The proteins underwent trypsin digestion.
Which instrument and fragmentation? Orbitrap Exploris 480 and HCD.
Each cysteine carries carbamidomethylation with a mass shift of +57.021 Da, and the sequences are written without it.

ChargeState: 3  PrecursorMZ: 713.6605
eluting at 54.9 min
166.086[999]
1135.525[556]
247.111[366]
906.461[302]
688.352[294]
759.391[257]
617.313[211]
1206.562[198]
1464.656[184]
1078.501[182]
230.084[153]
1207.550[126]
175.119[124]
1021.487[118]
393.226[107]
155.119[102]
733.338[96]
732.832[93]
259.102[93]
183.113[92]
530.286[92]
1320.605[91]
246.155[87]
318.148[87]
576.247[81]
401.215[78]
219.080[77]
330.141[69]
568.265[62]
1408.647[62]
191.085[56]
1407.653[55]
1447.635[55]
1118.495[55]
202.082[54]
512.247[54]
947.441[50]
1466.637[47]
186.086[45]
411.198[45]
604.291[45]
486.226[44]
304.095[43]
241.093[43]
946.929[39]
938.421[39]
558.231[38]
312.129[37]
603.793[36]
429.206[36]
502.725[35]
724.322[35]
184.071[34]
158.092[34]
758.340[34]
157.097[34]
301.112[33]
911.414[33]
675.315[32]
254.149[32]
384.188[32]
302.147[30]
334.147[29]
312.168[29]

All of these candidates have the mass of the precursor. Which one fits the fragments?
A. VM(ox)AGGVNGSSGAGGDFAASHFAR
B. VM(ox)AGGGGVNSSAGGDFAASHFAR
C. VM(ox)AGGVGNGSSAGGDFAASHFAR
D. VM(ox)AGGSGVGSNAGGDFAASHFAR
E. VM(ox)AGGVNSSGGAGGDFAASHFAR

VM(ox)AGGSGVGSNAGGDFAASHFAR, candidate D. Series b and y, matched ions: 19 for A, 19 for B, 19 for C, 25 for D and 21 for E.

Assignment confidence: confident
Ions assigned:
1135.525  y11
247.111  b2
906.461  y8
688.352  y6
759.391  y7
617.313  y5
1206.562  y12
1464.656  y15
1078.501  y10
175.119  y1
1021.487  y9
393.226  y3
733.338  y15 2+ iso1
732.832  y15 2+
259.102  GSN internal
183.113  b2-CH4SO
530.286  y4
1320.605  y13
246.155  y2
318.148  b3
576.247  b7
219.080  M(ox)A internal
330.141  GSNA internal
568.265  y11 2+
1408.647  y14 iso1
191.085  M(ox)A-CO internal
1407.653  y14
1447.635  y15-NH3
1118.495  b14
202.082  SN internal
512.247  b7-CH4SO
186.086  NA internal
604.291  y12 2+ iso1
241.093  GSN-H2O internal
946.929  y21 2+
938.421  b21-H2O 2+
558.231  b7-H2O
603.793  y12 2+
502.725  y9-NH3 2+
724.322  y15-NH3 2+
184.071  SN-H2O internal
158.092  y1-NH3
157.097  GV internal
301.112  AGGD internal
911.414  y20 2+
675.315  b8
254.149  b3-CH4SO